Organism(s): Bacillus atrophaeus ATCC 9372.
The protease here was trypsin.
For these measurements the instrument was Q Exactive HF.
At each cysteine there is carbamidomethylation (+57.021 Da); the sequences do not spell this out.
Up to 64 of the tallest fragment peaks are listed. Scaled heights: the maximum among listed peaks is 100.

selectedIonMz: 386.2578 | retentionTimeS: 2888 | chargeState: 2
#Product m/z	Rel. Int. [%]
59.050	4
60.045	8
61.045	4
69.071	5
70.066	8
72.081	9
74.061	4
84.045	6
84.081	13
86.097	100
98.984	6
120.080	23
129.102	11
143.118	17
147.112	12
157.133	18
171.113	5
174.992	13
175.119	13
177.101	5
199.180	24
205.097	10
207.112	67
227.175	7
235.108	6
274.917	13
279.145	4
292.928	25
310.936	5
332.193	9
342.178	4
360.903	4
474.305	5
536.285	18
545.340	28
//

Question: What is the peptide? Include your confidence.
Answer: ILATVVR (probable)

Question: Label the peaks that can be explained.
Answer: y1 at 175.119 | y4 at 474.305 | y5 at 545.340 | b2 at 227.175 | a2 at 199.180 | imm(V) at 72.081 | imm(T) at 74.061 | imm(L/I) at 86.097

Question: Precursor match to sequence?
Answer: We calculate m/z 386.2580, so the error is -0.5 ppm.

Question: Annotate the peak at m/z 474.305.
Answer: Identity of m/z 474.305: y4 - the last 4 residues (TVVR), charge 1+.

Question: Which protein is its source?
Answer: Flagellar M-ring protein (fliF, A0ABM5LW95), residues 392 to 398.

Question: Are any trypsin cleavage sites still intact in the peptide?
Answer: It has none.